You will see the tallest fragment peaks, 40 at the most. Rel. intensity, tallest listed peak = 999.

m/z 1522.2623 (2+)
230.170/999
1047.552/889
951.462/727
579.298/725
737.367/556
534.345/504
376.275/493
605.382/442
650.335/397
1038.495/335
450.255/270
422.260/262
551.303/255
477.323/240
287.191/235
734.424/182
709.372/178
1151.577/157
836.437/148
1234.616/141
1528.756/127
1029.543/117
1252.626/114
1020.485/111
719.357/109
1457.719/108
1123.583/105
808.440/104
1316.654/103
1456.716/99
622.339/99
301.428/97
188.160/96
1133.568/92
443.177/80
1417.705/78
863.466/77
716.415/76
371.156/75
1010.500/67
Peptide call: (+229.16)-GYEASVDSLTFGAVTGPDPSEEAGTK(+229.16) (very high, 99%)
Mods: a TMT 6/10/11-plex tag on the N-terminus and a TMT 6/10/11-plex tag on K26 | Elemental formula: C127[13C]8H209N29[15N]2O48 | Calculated mass: 3042.5075 Da | Matched intensity: 97% | Bond coverage: 20 of 25 | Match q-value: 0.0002 | Organism: Mus musculus | Stretches of unproven order: F11-G12, A13-V14, G16-D18, P19-S20
Annotated peaks: whole tag 230.170 | y8 1047.552 | b7 951.462 | b3 579.298 | b5 737.367 | y3 534.345 | y1 376.275 | y4 605.382 | b4 650.335 | b8 1038.495 | b2 450.255 | a2 422.260 | a3 551.303 | y2 477.323 | b1 287.191 | y5 734.424 | a5 709.372 | b9 1151.577 | b6 836.437 | b10-H2O 1234.616 | y8-H2O 1029.543 | b10 1252.626 | b8-H2O 1020.485 | b5-H2O 719.357 | b12 13C 1457.719 | a9 1123.583 | a6 808.440 | y11 1316.654 | b12 1456.716 | a4 622.339 | b9-H2O 1133.568 | int PSEE 443.177 | y12 1417.705 | y6 863.466 | y5-H2O 716.415 | int TGPD 371.156 | a8 1010.500

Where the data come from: The specimen is from Mus musculus. Sample conditions: run type: fraction series; material: hippocampus; time: 12 months of age; extract: RIPA-insoluble fraction (8 M urea, 2% SDS); tmt mix: wild type and N40K transgenic; fraction: 36. enzyme=trypsin. Instrument: Q Exactive HF; fragmentation: HCD.